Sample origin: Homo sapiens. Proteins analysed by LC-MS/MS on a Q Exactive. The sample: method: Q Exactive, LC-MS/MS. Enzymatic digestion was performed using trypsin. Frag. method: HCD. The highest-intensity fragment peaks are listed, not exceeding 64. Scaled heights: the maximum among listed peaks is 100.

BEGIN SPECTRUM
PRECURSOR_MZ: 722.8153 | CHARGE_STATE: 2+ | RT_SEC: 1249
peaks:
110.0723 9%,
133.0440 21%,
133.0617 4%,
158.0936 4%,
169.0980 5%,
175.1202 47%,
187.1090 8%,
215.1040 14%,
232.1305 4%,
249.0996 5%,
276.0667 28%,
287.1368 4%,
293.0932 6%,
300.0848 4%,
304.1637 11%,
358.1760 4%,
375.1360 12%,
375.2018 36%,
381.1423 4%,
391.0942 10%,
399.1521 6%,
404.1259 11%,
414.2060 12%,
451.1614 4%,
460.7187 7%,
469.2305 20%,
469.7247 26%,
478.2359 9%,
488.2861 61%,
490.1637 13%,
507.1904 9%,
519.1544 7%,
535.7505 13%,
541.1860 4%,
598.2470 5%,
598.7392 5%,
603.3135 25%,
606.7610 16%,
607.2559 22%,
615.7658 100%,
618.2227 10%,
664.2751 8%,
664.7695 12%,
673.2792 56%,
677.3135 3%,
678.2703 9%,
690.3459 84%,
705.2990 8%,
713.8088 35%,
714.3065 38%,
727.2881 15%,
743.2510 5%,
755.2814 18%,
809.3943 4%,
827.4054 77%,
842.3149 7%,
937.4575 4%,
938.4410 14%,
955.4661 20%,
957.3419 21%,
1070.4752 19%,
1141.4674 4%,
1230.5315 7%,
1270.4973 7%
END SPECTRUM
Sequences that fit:
1. VDC(cam)DQHSDIAQ(deam)R (99%)
Calculated mass: 1443.6049 Da
Error: +7.7 ppm
Intensity explained: 90%
Protein: Endoplasmic reticulum resident protein 44 (ERP44, Q9BS26)
Residues the ladder does not order: none
Marked peaks: {"615.77": "y10 2+", "690.35": "y6", "827.41": "y7", "488.29": "y4", "673.28": "y11 2+", "175.12": "y1", "714.31": "p-NH3 2+", "375.20": "y3", "713.81": "p-H2O 2+", "276.07": "int DC(cam)", "469.72": "y8-NH3 2+", "603.31": "y5", "607.26": "y10-NH3 2+", "133.04": "C(cam) immonium", "957.34": "b8", "469.23": "y8-H2O 2+", "955.47": "y8", "755.28": "b6", "606.76": "y10-H2O 2+", "727.29": "a6", "215.10": "b2", "938.44": "y8-NH3", "490.16": "b4", "535.75": "y9 2+", "414.21": "y7 2+", "375.14": "b3", "664.77": "y11-NH3 2+", "304.16": "y2", "404.13": "int C(cam)DQ", "391.09": "int DC(cam)D", "618.22": "b5", "110.07": "H immonium", "478.24": "y8 2+", "664.28": "y11-H2O 2+", "187.11": "a2", "1230.53": "y10", "842.31": "b7", "519.15": "int DC(cam)DQ", "1270.50": "b11", "287.14": "y2-NH3", "358.18": "y3-NH3", "158.09": "y1-NH3", "1141.47": "b10", "809.39": "y7-H2O", "937.46": "y8-H2O", "541.19": "int C(cam)DQH"}